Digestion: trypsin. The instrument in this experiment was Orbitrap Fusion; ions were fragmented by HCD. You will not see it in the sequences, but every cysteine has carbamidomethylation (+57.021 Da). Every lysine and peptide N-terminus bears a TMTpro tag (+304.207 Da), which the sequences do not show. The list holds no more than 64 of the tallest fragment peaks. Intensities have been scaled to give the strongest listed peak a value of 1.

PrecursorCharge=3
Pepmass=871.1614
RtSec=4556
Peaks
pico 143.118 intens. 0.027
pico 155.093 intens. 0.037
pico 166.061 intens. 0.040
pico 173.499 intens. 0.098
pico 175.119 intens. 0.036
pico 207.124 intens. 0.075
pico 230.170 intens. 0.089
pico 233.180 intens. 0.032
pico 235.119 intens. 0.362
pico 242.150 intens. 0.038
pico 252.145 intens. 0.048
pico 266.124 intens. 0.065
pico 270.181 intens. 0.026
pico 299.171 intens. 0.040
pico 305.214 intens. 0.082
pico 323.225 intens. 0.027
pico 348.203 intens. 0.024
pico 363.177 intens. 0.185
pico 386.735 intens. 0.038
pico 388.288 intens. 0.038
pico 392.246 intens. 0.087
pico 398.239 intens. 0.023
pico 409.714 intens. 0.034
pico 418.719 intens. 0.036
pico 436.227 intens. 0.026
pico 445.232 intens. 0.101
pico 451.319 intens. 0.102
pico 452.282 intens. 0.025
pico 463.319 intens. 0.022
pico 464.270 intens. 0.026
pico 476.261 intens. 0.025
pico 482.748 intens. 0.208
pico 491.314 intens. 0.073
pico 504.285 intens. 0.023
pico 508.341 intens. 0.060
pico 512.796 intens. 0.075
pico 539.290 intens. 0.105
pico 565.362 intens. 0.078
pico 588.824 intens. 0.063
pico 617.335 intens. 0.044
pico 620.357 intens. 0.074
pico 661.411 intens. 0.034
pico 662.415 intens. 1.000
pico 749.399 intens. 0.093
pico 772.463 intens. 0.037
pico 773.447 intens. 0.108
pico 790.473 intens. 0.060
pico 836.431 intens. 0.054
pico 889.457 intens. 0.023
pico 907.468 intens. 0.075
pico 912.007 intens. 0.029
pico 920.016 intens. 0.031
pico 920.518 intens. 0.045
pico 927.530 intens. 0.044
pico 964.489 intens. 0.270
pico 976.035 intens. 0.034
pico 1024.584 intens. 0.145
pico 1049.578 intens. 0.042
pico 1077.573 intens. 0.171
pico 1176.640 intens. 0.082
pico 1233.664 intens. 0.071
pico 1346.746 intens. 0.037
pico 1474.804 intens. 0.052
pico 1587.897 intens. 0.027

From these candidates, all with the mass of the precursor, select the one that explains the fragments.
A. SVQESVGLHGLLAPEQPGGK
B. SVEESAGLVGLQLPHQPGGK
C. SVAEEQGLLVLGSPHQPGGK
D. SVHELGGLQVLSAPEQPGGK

The peptide is SVEESAGLVGLQLPHQPGGK (B). Tally of matched b and y ions: 7 for A, 22 for B, 12 for C and 9 for D.

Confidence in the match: 99%
Peaks accounted for:
PH-CO internal 207.124
PH internal 235.119
LQ internal 242.150
HQ internal 266.124
GLV internal 270.181
GLQ internal 299.171
cleaved tag 305.214
LPH internal 348.203
PHQ internal 363.177
b1+ 392.246
VGLQ internal 398.239
y1+ 451.319
a2+ 463.319
y6++ 464.270
QLPH internal 476.261
b2+ 491.314
y7-NH3++ 504.285
y2+ 508.341
y7++ 512.796
y3+ 565.362
b3+ 620.357
y4+ 662.415
b4+ 749.399
y5-NH3+ 773.447
y5+ 790.473
b5+ 836.431
b6-H2O+ 889.457
b6+ 907.468
y6+ 927.530
b7+ 964.489
y7+ 1024.584
a8+ 1049.578
b8+ 1077.573
b9+ 1176.640
b10+ 1233.664
b11+ 1346.746
b12+ 1474.804
b13+ 1587.897